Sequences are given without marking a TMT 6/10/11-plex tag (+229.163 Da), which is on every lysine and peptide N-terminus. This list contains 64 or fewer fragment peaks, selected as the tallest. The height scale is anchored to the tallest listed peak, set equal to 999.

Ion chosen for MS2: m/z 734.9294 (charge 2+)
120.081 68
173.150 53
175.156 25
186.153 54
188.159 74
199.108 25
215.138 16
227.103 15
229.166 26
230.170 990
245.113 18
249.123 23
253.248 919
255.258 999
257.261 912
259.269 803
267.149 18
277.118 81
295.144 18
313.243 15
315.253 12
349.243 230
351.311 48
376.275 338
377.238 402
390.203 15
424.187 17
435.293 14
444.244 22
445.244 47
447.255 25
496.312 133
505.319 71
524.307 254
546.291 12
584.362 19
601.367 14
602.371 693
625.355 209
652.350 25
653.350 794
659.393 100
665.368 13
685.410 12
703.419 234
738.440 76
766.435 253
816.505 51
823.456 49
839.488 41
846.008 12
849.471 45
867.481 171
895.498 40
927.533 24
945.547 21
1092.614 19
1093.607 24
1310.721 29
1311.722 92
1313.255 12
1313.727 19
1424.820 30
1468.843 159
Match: FFELTPEK
Confidence: possible
Not ruled out: FFEITPEK, possible
The sequence fits with Ile and with Leu.
Annotation (top candidate): y1 +K (376.275), y2 +E (505.319), y3 +P (602.371), y4 +T (703.419), y5 +L (816.505), y6 +E (945.547), y7 +F (1092.614), b1 +F (377.238), b2 +F (524.307), b3 +E (653.350), b4 +L (766.435), b5 +T (867.481), y3-18 (584.362), y4-18 (685.410), y6-18 (927.533), b5-18 (849.471), a1 (349.243), a2 (496.312), a3 (625.355), a4 (738.440), a5 (839.488), precursor (1468.843), TP internal (199.108), LT internal (215.138), PE internal (227.103), FE-28 internal (249.123), FE internal (277.118), FEL internal (390.203), imm(F) (120.081), intact tag (230.170)

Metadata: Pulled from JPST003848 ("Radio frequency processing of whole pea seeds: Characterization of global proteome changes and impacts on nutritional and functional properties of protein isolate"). The analysed material came from Lathyrus oleraceus subsp. oleraceus. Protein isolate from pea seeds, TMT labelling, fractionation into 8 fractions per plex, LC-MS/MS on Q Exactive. Recorded for this sample: material: seed protein isolate. The protease here was trypsin. Measurements were performed with Q Exactive as the instrument.